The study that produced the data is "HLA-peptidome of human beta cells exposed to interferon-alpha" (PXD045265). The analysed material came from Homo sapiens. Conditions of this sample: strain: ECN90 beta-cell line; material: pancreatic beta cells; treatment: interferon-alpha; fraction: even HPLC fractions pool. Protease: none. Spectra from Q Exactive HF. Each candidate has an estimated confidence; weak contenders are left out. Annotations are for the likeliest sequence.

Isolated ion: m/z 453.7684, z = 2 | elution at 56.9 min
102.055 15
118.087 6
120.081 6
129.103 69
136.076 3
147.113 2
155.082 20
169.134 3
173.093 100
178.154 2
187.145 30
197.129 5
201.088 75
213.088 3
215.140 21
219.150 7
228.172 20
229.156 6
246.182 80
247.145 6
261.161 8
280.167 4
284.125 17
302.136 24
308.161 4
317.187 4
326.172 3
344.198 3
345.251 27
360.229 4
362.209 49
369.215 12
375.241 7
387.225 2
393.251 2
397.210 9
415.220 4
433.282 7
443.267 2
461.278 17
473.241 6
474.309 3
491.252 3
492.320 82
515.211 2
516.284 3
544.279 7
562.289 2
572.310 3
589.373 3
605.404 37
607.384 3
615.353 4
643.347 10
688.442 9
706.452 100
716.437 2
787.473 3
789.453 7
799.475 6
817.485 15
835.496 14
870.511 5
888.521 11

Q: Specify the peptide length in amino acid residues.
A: It contains 8 residues.

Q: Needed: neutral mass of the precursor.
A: Result 905.522 Da; calc: (m/z − 1.00728) × 2.

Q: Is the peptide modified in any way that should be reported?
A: No modifications to list.

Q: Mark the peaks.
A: y1 +V (118.087), y2 +K (246.182), y3 +V (345.251), y4 +F (492.320), y5 +I (605.404), y6 +T (706.452), y7 +E (835.496), b2 +AE (201.088), b3 +T (302.136), b4 +I (415.220), b5 +F (562.289), b7 +VK (789.453), y2-H2O (228.172), y2-NH3 (229.156), y4-H2O (474.309), y6-H2O (688.442), y7-H2O (817.485), b3-H2O (284.125), b4-H2O (397.210), b5-H2O (544.279), b6-H2O (643.347), a2 (173.093), a4 (387.225), internal TI-CO (187.145), internal TI-H2O (197.129), internal TI (215.140), internal FV-CO (219.150), internal FV (247.145), internal IF (261.161), internal TIF-H2O (344.198), internal IFV (360.229), internal TIF (362.209), internal FVK (375.241), internal TIFV (461.278), internal ETIF (491.252), Imm-E (102.055), Imm-F (120.081)

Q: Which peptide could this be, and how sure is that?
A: AETIFVKV
Conf.: 0.99
Other possibilities: -